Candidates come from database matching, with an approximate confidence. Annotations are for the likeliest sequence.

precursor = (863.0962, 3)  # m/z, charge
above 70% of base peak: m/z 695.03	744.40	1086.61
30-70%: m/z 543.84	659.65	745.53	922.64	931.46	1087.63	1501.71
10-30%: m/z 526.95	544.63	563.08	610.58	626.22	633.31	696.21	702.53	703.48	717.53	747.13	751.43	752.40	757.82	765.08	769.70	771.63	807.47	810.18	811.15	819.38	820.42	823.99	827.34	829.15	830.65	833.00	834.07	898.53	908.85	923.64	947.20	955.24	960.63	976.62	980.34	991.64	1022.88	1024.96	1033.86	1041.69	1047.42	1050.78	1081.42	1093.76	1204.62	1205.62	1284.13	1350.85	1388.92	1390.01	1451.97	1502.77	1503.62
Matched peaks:
y7 744.40
y11 1086.61
y11++ 543.84
b9 976.62
b11 +DL 1204.62
b12++ +I 659.65
b13 +A 1388.92
b13++ 695.03
b14 +L 1501.71
b14++ 751.43
b18++ 922.64
b22++ 1093.76
y7 13C 745.53
y11 13C 1087.63
b11 13C 1205.62
b13 13C 1390.01
b14 13C 1502.77
Proposed peptide: VADLEGEDFDLIALPGGMPGSTNLR (fairly high, 90%)
Modified residues: none
Molecular formula: C112H179N29O39S
Calculated monoisotopic mass: 2586.2636 Da
Precursor mass error: +1.2 ppm
Bond coverage: 7 of 24
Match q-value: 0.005
Residues the ladder does not order: V1-F9, D10-L11, P15-M18, P19-T22, N23-R25

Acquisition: Species in the dataset: Triticum aestivum and [Pennisetum] glaucum subsp. monodii. Experimental condition: extract: total protein, SDS-PAGE pre-fractionated, in-gel tryptic digest. The protease used was trypsin. Instrument: LTQ Orbitrap Elite (fragmentation by CID). MS2 resolution: low (0.5 m/z tolerance).